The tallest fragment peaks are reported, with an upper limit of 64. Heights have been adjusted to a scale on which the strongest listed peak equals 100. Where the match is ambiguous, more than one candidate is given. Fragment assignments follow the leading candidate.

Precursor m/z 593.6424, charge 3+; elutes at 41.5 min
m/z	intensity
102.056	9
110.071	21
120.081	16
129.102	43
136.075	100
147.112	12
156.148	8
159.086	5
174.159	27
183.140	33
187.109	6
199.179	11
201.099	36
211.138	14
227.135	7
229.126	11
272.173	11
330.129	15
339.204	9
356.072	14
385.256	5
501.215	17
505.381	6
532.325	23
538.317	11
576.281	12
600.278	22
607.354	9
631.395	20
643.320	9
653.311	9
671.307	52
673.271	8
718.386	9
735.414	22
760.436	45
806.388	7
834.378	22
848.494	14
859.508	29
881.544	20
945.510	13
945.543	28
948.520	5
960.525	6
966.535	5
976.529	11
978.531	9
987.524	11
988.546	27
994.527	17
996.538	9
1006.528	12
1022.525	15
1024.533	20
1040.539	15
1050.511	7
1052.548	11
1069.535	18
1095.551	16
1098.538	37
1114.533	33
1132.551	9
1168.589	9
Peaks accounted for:
147.112,y1 +K
607.354,y5
735.414,y6 +Q
848.494,y7 +I
945.543,y8 +P
501.215,b4
600.278,b5 +V
671.307,b6 +A
834.378,b7 +Y
643.320,b11^2
129.102,y1-H2O
718.386,y6-NH3
881.544,y8-CH4SO
653.311,b6-H2O
806.388,a7
339.204,int. PIQ
102.056,E immonium
110.071,H immonium
120.081,F immonium
136.075,Y immonium
Top hit: HSEFVAYPIQLM[+15.9949]VTK 0.99
Modified residues: oxidation on M12
Elemental formula: C82H127N19O23S
Monoisotopic mass: 1777.9073 Da
Mass error: -1.1 ppm
Intensity explained: 40%
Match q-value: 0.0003

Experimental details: The digest was prepared with trypsin.